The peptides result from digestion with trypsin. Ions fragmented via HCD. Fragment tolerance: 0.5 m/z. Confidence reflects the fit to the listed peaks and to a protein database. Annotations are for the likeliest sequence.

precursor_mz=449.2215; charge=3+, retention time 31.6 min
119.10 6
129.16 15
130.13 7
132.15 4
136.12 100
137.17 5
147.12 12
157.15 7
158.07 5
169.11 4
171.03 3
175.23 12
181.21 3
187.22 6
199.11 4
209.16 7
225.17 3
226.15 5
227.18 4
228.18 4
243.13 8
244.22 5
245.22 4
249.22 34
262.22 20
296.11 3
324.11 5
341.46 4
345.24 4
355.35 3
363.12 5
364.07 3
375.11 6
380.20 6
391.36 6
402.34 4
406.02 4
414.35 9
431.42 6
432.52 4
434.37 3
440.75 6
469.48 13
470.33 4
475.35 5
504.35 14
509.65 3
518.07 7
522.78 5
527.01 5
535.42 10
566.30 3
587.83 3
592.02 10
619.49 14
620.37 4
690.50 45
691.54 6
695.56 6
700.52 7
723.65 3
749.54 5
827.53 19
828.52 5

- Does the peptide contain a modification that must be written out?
  No, none to report.

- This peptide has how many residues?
  The peptide has 11 residues.

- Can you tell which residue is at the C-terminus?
  Residue: arginine (R).

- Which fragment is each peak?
  175.23 is y1 +R, 262.22 is y2 +S, 504.35 is y4 +LE, 619.49 is y5 +D, 690.50 is y6 +A, 827.53 is y7 +H, 414.35 is y7^2, 535.42 is y9^2 +NQ, 592.02 is y10^2 +L, 249.22 is a2, 469.48 is b8-18^2 or y8-18^2, 136.12 is imm(Y), 620.37 is y5 iso1, 691.54 is y6 iso1, 828.52 is y7 iso1

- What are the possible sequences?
  YLNQHADLESR
Posterior probability: 99%

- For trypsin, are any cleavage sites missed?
  Missed cleavages: none.

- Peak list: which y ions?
  y1, y2, y4, y5, y6, y7, y9 and y10.

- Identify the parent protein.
  Uncharacterized protein (DR_0582, Q9RWT3), residues 212 to 222.

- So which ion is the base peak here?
  The peak at m/z 136.12 belongs to imm(Y), i.e. the immonium ion of tyrosine.